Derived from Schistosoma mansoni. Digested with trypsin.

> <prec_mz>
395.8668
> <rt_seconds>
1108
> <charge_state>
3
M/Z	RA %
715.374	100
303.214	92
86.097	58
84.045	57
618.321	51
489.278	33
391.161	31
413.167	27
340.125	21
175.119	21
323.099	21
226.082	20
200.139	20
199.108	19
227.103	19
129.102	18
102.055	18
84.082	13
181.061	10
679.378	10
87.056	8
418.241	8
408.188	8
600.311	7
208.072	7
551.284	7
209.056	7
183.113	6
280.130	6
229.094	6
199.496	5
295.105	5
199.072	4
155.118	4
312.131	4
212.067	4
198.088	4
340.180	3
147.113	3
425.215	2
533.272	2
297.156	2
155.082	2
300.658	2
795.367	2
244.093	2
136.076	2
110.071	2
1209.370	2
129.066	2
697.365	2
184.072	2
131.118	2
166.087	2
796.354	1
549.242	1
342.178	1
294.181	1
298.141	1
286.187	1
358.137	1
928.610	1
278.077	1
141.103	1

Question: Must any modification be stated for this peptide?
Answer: None to report.

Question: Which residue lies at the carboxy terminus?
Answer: Arginine, i.e. R.

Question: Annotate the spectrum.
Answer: 175.12 y1; 303.21 y2; 418.24 y3; 489.28 y4; 618.32 y5; 715.37 y6; 244.09 b2; 358.14 b3; 286.19 y2-NH3; 600.31 y5-H2O; 300.66 y5-H2O++; 697.37 y6-H2O; 226.08 b2-H2O; 340.13 b3-H2O; 102.06 a1; 199.11 PE-CO internal; 227.10 PE internal; 229.09 NN internal; 280.13 PEA-H2O internal; 298.14 PEA internal; 342.18 NNI internal; 413.17 PEAD internal; 84.05 imm. E-H2O; 84.08 imm. K-NH3; 86.10 imm. L/I; 87.06 imm. N

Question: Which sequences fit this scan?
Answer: ENNIPEADKR, secure

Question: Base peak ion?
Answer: m/z 715.374 is due to y6, that is, the last 6 residues (PEADKR), charge 1+.